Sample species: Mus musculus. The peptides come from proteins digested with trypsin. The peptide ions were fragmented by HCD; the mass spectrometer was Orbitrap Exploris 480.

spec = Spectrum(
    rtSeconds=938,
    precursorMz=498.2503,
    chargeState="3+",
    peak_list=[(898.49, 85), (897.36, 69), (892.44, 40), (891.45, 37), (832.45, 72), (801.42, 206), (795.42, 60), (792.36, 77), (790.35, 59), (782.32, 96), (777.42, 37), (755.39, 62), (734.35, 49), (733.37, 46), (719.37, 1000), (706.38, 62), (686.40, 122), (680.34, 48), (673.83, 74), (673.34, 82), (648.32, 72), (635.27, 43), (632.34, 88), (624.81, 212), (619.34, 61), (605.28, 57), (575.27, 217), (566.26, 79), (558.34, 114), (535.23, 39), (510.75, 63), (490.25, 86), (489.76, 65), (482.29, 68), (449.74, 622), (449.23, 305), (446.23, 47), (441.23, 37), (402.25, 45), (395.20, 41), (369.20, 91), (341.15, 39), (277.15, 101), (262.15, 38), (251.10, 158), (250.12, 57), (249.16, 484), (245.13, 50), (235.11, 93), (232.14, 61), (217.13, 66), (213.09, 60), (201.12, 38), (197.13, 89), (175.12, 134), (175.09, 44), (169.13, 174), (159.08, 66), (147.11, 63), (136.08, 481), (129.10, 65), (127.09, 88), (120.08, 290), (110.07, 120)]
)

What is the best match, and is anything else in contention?
1. FPVEENASHLHGR: 0.99

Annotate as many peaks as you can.
110.07 → imm H
120.08 → imm F
175.12 → y1
217.13 → a2
232.14 → y2
245.13 → b2
369.20 → y3
446.23 → y8²⁺
449.23 → y12³⁺
482.29 → y4
510.75 → y9²⁺
566.26 → y10-H2O²⁺
575.27 → y10²⁺
619.34 → y5
624.81 → y11²⁺
673.34 → y12²⁺
706.38 → y6
777.42 → y7
891.45 → y8